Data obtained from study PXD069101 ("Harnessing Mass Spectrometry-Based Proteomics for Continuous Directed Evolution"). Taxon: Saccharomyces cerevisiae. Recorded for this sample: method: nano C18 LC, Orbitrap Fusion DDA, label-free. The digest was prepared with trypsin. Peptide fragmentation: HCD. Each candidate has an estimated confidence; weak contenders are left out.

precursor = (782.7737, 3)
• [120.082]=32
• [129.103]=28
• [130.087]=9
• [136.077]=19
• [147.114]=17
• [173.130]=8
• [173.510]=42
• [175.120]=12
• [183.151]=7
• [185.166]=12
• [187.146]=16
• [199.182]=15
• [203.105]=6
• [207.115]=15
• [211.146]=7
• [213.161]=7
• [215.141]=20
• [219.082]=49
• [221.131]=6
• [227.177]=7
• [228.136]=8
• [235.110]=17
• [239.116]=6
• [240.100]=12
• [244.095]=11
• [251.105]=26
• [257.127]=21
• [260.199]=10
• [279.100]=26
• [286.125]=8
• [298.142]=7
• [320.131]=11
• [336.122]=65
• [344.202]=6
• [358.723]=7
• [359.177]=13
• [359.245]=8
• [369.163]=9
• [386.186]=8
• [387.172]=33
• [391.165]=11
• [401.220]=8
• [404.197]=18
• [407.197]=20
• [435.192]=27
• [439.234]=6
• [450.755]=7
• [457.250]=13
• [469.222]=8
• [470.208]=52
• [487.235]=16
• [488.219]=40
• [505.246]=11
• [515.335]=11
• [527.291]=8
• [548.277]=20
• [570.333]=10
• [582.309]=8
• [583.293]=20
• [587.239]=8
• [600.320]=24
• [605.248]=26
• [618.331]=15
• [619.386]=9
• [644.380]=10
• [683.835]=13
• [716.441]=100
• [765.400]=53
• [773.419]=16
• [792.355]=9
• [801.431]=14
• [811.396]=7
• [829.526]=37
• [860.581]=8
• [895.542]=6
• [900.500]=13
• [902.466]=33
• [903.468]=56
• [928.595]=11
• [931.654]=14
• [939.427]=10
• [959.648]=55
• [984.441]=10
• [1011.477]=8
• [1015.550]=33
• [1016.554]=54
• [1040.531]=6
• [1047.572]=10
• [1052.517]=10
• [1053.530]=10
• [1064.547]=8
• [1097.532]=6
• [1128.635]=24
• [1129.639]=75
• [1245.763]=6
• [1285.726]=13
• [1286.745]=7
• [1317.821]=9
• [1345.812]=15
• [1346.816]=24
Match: SFVKPNQVFGADQVIPPYVLK - confident
PTMs: none | Elemental formula: C112H172N26O29 | Theoretical neutral mass: 2345.2784 Da | Matched intensity: 20% | Bond coverage: 10 of 20
Explained peaks: [(120.082, "imm(F)"), (129.103, "y1-H2O"), (130.087, "y1-NH3"), (136.077, "imm(Y)"), (147.114, "y1"), (207.115, "a2"), (235.110, "b2"), (260.199, "y2"), (358.723, "y6(2+)"), (401.220, "b7(2+)"), (450.755, "b8(2+)"), (619.386, "y5"), (716.441, "y6"), (801.431, "b7"), (829.526, "y7"), (900.500, "b8"), (928.595, "y8"), (1047.572, "b9")]